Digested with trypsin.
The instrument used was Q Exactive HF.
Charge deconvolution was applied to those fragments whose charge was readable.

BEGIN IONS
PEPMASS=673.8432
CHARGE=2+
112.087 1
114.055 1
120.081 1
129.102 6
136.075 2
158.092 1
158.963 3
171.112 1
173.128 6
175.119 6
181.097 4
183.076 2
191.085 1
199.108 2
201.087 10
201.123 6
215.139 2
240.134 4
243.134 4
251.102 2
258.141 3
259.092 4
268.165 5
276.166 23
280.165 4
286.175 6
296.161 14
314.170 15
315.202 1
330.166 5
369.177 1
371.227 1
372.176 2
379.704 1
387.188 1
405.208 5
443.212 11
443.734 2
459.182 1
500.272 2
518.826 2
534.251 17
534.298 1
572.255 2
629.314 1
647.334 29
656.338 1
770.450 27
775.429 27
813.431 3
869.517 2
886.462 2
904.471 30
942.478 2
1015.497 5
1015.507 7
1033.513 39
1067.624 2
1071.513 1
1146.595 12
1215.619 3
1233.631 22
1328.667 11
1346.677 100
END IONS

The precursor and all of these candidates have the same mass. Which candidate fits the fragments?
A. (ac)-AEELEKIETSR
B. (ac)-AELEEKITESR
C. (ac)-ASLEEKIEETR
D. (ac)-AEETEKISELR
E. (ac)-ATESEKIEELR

(ac)-ASLEEKIEETR, labeled C.

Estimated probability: 99%
Annotated peaks:
  175.119 y1
  276.166 y2
  405.208 y3
  534.251 y4
  647.334 y5
  775.429 y6
  904.471 y7
  1033.513 y8
  1146.595 y9
  1233.631 y10
  114.055 b1
  201.087 b2
  314.170 b3
  443.212 b4
  572.255 b5
  813.431 b7
  942.478 b8
  1071.513 b9
  158.092 y1-17
  379.704 y6-17^2
  886.462 y7-18
  443.734 y7-18^2
  1015.507 y8-18
  1215.619 y10-18
  183.076 b2-18
  296.161 b3-18
  286.175 a3
  1346.677 parent
  173.128 internal SL-28
  201.123 internal SL
  215.139 internal LE-28
  243.134 internal LE
  259.092 internal EE
  330.166 internal SLE
  369.177 internal EEK-18
  371.227 internal EKI
  372.176 internal LEE
  387.188 internal EEK
  500.272 internal LEEK
  112.087 R-17 immonium